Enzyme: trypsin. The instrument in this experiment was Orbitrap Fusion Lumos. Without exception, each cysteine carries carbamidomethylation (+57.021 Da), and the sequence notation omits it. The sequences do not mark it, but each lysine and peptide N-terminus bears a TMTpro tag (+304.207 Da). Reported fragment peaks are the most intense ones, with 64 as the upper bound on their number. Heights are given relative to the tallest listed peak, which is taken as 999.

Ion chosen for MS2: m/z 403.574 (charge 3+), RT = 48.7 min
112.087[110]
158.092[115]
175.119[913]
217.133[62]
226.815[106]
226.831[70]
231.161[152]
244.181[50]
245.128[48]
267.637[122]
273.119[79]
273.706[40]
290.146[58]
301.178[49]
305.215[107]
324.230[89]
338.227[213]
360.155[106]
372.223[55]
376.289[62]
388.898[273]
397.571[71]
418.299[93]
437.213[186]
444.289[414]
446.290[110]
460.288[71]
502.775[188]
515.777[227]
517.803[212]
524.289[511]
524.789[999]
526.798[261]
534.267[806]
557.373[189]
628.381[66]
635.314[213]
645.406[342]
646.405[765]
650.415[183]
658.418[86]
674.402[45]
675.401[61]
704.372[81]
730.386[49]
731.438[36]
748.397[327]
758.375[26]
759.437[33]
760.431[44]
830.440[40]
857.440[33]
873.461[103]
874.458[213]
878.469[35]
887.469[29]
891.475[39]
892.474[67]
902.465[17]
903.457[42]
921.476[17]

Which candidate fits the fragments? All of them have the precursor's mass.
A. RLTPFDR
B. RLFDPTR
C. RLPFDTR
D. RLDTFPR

A (RLTPFDR). Ion types: b and y; matched: 11 for A, 5 for B, 5 for C and 5 for D.

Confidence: 0.99
Peak annotations:
mz,ion
112.087,immonium R-17
158.092,y(1)-17
175.119,y(1)
231.161,b(1)^2
267.637,y(4)^2
273.119,y(2)-17
290.146,y(2)
305.215,cleaved tag
338.227,b(3)^2
360.155,int. PFD
397.571,parent-18^3
437.213,y(3)
460.288,b(5)^2
517.803,b(6)^2
534.267,y(4)
557.373,b(2)-17
635.314,y(5)
658.418,b(3)-17
730.386,y(6)-18
748.397,y(6)